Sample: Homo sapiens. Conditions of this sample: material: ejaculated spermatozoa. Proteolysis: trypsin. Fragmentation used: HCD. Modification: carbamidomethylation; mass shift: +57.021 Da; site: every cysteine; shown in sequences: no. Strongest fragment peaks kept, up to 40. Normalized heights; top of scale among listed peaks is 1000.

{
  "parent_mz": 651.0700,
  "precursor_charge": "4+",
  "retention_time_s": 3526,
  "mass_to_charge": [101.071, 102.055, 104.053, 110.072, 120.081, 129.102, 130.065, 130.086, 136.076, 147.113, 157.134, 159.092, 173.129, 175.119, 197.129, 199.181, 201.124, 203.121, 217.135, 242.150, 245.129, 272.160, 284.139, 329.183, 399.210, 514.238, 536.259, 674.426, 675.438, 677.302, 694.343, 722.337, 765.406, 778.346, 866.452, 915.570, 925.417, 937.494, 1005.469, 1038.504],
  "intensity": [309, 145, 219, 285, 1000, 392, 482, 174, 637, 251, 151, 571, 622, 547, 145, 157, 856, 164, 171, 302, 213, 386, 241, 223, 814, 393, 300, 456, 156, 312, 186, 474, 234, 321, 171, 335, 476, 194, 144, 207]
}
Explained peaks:
175.119	y1 +R
399.210	y3 +SH
514.238	y4 +N(+0.98)
677.302	y5 +Y
778.346	y6 +T
925.417	y7 +F
1038.504	y8 +I
536.259	b6
722.337	b7 +W
1005.469	b9 +PW
694.343	a7
173.129	int. SL-CO
201.124	int. SL
242.150	int. LQ
284.139	int. WP
329.183	int. SLQ
101.071	immonium Q
104.053	immonium M
110.072	immonium H
120.081	immonium F
136.076	immonium Y
159.092	immonium W
Ranked matches: {"AAQHGAWPWMVSLQIFTYN(+0.98)SHR": "90%"}
Theoretical neutral mass: 2600.2383 Da; Precursor mass error: +4.8 ppm; Backbone bonds with an ion: 10 of 21; Observed mass: 2600.251 Da